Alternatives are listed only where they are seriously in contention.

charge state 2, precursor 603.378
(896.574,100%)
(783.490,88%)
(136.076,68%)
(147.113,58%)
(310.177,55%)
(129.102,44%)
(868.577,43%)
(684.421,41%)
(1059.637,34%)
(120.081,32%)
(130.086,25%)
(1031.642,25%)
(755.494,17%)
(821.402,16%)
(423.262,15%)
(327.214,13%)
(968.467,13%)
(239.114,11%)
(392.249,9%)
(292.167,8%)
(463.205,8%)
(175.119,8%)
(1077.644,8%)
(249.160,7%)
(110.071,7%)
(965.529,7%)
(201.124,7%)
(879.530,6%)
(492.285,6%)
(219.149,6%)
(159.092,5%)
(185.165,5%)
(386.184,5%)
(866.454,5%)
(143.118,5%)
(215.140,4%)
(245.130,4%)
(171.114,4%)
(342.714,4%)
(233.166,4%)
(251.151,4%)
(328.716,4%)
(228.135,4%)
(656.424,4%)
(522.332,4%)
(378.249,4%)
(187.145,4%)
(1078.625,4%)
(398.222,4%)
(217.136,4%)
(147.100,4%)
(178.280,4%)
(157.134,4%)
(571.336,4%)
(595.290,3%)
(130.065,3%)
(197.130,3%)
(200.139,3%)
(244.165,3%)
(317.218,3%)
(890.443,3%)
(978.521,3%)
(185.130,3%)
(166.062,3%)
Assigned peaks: 120.081 -> F immonium; 129.102 -> y1-H2O; 130.086 -> y1-NH3; 136.076 -> Y immonium; 143.118 -> a2; 147.113 -> y1; 171.114 -> b2; 217.136 -> internal-PF-CO; 245.130 -> internal-PF; 292.167 -> y2-H2O; 310.177 -> y2; 327.214 -> b3; 342.714 -> b6(2+); 392.249 -> b7(2+); 423.262 -> y3; 522.332 -> y4; 571.336 -> b5; 656.424 -> a6; 684.421 -> b6; 755.494 -> a7; 783.490 -> b7; 868.577 -> a8; 879.530 -> y7; 896.574 -> b8; 1031.642 -> a9; 1059.637 -> b9
Putative IDs:
1) VARPFLVLYK - high, 99%
Precursor neutral mass: 1204.741 Da; Order taken from the database: V1-A2, P4-F5

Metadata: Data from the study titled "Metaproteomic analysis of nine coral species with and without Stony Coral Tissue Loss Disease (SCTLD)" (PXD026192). Metaproteomic survey of the coral holobiont in nine reef-building coral species sampled as apparently healthy colonies or colonies with Stony Coral Tissue Loss Disease (SCTLD), to find molecular traits of disease progression shared across species. The runs here cover six species. Experimental condition: organism: Diploria labyrinthiformis; material: coral nubbin (tissue with skeleton). Peptides were generated by digestion with trypsin. Measurements were performed with Orbitrap Fusion Lumos as the instrument.